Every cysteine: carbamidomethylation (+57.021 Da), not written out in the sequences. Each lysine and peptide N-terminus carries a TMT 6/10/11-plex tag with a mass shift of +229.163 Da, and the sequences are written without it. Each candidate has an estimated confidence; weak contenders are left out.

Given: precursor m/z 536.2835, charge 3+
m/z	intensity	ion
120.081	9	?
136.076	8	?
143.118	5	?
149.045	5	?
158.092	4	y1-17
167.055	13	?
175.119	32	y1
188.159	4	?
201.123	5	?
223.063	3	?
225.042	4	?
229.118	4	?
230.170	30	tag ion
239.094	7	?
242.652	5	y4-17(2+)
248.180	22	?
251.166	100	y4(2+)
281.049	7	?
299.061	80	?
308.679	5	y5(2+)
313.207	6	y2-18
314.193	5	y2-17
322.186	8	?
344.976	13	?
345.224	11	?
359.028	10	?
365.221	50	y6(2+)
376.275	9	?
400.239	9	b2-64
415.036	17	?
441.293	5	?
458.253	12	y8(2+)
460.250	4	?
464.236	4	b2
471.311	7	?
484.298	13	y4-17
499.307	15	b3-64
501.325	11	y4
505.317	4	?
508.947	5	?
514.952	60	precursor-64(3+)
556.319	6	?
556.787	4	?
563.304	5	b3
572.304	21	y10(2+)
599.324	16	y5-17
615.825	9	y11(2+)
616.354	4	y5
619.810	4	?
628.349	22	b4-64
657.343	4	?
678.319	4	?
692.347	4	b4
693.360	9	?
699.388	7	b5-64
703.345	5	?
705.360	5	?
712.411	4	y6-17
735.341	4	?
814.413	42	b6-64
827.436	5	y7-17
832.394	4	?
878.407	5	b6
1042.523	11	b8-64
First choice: M(ox)SVEADIN(deam)GLRR
Assignment confidence: confident
Molecular formula: C63[13C]4H116N19[15N]O23S; Precursor error: -3.8 ppm; Bonds covered: 8 of 11; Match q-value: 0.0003

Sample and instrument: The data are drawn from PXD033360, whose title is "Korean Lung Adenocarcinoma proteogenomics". Biological source: Homo sapiens. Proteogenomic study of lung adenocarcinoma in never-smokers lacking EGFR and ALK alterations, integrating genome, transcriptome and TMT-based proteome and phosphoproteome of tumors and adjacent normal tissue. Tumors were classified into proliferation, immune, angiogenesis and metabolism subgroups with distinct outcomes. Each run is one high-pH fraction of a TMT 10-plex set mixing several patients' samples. Experimental condition: material: lung tissue; clinical group: never-smoker lung adenocarcinoma without EGFR or ALK alteration; extract: tryptic peptides, high-pH reversed-phase fraction, global proteome; fraction: 7. Digestion enzyme: trypsin. Mass spectrometer Q Exactive, fragmentation HCD.